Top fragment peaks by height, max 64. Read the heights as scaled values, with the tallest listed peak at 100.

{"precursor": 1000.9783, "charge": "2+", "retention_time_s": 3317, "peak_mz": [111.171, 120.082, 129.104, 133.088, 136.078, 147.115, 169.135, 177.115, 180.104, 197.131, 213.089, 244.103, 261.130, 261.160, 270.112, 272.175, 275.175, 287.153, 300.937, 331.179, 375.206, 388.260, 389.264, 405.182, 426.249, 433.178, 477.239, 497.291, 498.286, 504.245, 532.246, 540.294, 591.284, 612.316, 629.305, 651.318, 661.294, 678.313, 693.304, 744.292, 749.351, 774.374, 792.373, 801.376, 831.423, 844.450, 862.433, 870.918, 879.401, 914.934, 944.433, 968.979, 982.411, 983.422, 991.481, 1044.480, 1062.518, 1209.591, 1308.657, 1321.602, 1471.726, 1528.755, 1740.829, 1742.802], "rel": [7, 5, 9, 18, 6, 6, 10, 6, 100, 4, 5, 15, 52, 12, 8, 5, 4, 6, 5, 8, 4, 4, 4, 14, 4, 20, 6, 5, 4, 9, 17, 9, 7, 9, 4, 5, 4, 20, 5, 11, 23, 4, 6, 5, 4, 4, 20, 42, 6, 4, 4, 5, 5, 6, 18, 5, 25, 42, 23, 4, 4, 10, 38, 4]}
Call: IM(ox)PDGYVFAELASNTDNK
Conf.: high
Other contenders: none close
Modified residues: oxidation on M2 | Monoisotopic mass: 1999.9197 Da | Bond coverage: 15 of 17 | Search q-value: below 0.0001 | Observed mass: 1999.942 Da | Order not fixed by the main ion series: P3-D4, T15-D16
Matched peaks: 261.130 (b2); 1209.591 (y11); 870.918 (y16^2); 1740.829 (y16); 1062.518 (y10); 1308.657 (y12); 749.351 (y7); 678.313 (y6); 862.433 (y8); 433.178 (internal PDGY); 991.481 (y9); 532.246 (internal PDGYV); 261.160 (y2); 1528.755 (y14); 129.104 (y1-18); 270.112 (internal PDG); 591.284 (y5); 147.115 (y1); 792.373 (b7); 136.078 (imm Y); 477.239 (y4); 693.304 (b6); 120.082 (imm F); 213.089 (internal PD); 968.979 (precursor-64^2); 629.305 (b6-64); 197.131 (b2-64); 944.433 (y17^2); 661.294 (y6-17); 1471.726 (y13)

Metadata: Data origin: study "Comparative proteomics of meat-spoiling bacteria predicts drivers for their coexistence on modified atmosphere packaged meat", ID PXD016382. Sample details: material: bacterial cells; medium: meat simulation medium; time: exponential growth phase. Enzyme: trypsin. Tandem mass spectra were obtained on Q Exactive HF-X by means of HCD fragmentation.